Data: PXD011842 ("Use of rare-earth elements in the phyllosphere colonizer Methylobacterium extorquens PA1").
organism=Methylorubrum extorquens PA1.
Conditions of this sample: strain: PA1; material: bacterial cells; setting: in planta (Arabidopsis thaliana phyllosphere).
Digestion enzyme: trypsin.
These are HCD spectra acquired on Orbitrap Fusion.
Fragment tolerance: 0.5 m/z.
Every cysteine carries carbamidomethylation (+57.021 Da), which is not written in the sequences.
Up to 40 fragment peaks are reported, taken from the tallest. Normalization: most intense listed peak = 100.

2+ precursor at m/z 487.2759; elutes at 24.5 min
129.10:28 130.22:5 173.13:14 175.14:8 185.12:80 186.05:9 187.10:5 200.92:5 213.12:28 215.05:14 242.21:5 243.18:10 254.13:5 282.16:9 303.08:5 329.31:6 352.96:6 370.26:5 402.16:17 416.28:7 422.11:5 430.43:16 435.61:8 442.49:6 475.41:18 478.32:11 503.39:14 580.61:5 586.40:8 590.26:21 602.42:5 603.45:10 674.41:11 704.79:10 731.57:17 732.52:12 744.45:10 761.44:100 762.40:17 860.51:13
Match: LVGNSSLAGR
Conf.: confident
PTMs: none | Molecular formula: C40H72N14O14 | Precursor error: +2.1 ppm | Intensity explained: 55% | Bond coverage: 8 of 9 | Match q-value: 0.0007 | Measured neutral mass: 972.537 Da
Peak identities: 175.14 -> y_1, 185.12 -> a_2, 213.12 -> b_2, 242.21 -> a_3, 303.08 -> y_3, 352.96 -> y_7²⁺, 416.28 -> y_4, 478.32 -> precursor-H2O²⁺, 503.39 -> y_5, 590.26 -> y_6, 744.45 -> y_8-NH3, 761.44 -> y_8, 762.40 -> y_8 M+1, 860.51 -> y_9